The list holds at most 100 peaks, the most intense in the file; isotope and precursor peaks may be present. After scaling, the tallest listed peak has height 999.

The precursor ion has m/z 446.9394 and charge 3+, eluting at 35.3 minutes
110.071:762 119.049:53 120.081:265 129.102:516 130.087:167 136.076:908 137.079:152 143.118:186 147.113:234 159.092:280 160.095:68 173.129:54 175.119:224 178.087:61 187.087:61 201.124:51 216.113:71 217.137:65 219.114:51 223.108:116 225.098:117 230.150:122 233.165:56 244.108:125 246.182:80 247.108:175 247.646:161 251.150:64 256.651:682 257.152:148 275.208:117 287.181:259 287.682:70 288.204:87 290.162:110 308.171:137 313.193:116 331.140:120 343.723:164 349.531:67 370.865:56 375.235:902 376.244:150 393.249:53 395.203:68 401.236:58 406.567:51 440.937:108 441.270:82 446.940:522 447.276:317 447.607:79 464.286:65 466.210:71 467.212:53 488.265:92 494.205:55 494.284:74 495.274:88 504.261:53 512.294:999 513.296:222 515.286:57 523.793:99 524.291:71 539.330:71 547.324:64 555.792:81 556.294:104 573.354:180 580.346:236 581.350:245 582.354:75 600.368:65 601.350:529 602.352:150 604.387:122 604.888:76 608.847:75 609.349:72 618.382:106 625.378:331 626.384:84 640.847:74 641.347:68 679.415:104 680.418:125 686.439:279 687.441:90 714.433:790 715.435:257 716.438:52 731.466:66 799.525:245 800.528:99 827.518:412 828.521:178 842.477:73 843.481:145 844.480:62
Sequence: MLRSLLLHSLR (99%)
Elemental formula: C59H107N19O14S; Mass error: -0.1 ppm; Neutral mass: 1337.796 Da; Stretches of unproven order: L2-R3
Assignments:
- y1 +R, 175.119
- y2 +L, 288.204
- y3 +S, 375.235
- y4 +H, 512.294
- y4(2+), 256.651
- y5 +L, 625.378
- y5(2+), 313.193
- y10(2+), 604.387
- b3 +MLR, 401.236
- b4 +S, 488.265
- b5 +L, 601.350
- b6 +L, 714.433
- b7 +L, 827.518
- y4-H2O, 494.284
- y4-H2O(2+), 247.646
- y9-NH3(2+), 539.330
- a2, 217.137
- a5, 573.354
- a6, 686.439
- a7, 799.525
- p-H2O(3+), 440.937
- p(3+), 446.940
- int(SL-CO), 173.129
- int(SL), 201.124
- int(HS), 225.098
- int(LH), 251.150
- immonium H, 110.071
- y4(2+) isotope, 257.152
- p-H2O(3+) isotope, 441.270
- p(3+) isotope, 447.276
- p(3+) 2nd isotope, 447.607
- y4 isotope, 513.296
- b5 isotope, 602.352
- y10(2+) isotope, 604.888
- y5 isotope, 626.384
- a6 isotope, 687.441
- b6 isotope, 715.435
- b6 2nd isotope, 716.438
- a7 isotope, 800.528
- b7 isotope, 828.521
Probably co-isolated: YSGWYVGFTKK, 3+, precursor 445.90. Ions: y1 147.113, y2 275.208, b4 494.205, y5 580.346, y6 679.415, y7 842.477

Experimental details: Sample details: run type: standard. Fragmentation technique: HCD. Origin: chemical peptide synthesis.